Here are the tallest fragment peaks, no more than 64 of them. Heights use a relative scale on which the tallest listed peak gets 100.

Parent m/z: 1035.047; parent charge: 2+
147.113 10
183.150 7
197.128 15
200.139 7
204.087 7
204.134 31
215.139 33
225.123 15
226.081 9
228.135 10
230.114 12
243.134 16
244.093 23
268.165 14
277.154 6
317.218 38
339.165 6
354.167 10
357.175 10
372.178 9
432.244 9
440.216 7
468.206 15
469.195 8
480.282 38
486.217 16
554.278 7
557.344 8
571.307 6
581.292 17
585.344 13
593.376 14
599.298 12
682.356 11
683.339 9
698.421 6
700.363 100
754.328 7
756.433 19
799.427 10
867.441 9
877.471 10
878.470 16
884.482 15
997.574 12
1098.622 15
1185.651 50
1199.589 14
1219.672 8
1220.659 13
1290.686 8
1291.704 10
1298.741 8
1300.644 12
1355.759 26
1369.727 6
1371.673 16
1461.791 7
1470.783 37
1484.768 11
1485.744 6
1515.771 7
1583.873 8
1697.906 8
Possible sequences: {"EIENLDGLSTLQYLYLGK": 0.99}
Mods: none | Molecular formula: C94H149N21O31 | Calculated monoisotopic mass: 2068.0728 Da | Organism: Psylliodes chrysocephalus | Order taken from the database: E1-I2, Y13-L14
Fragment matches: y1 147.113; y2 204.134; y3 317.218; y4 480.282; y6 756.433; y7 884.482; y8 997.574; y9 1098.622; y10 1185.651; y11 1298.741; y12 1355.759; y13 1470.783; y14 1583.873; y15 1697.906; b2 243.134; b3 372.178; b4 486.217; b5 599.298; b2-H2O 225.123; b3-H2O 354.167; b4-H2O 468.206; b4-NH3 469.195; b5-H2O 581.292; b7-NH3 754.328; a2 215.139; a5 571.307; internal-NL-CO 200.139; internal-EN-H2O 226.081; internal-NL 228.135; internal-EN 244.093; internal-YL 277.154; internal-IEN-H2O 339.165; internal-IEN 357.175; internal-YLY 440.216

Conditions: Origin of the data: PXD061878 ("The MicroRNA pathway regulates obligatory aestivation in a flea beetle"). Species of origin: Psylliodes chrysocephalus. Sample details: material: whole body, adult females (pool of 4). Protein cleavage by trypsin. Spectra from Q Exactive, fragmentation method HCD.